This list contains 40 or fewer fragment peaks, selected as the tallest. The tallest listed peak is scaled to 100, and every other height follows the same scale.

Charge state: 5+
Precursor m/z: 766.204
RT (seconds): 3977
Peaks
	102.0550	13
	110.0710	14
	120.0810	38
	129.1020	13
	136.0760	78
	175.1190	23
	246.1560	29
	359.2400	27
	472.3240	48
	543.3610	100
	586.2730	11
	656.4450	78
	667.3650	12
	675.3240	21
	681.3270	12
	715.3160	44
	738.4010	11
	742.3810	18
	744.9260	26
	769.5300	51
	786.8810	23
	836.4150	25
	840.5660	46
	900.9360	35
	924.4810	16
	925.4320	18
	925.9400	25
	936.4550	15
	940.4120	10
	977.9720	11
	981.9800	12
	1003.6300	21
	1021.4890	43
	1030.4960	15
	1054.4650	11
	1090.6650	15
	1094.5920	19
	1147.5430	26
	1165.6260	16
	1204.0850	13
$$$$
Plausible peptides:
#1 HSVQDGKEYGVVLAPDGSTVAVEPLLAGLWAGLQGHR: 60%
Interpreted peaks:
* 175.1190 = y1
* 667.3650 = y6
* 738.4010 = y7
* 924.4810 = y8
* 1094.5920 = y10
* 1165.6260 = y11
* 744.9260 = y14++
* 742.3810 = b14++
* 102.0550 = immonium E
* 110.0710 = immonium H
* 136.0760 = immonium Y
Probable second peptide in the scan: NRWEEPNQKLYNVEATSYALLALLAR, charge 4, m/z 766.41; its peaks: y2 246.1560, y3 359.2400, y4 472.3240, y5 543.3610, b4 586.2730, y6 656.4450, b5 715.3160, y7 769.5300, y8 840.5660, y9 1003.6300, b8 1054.4650, y10 1090.6650

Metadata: Digestion of the proteins employed trypsin. The instrument in this experiment was Q Exactive HF-X.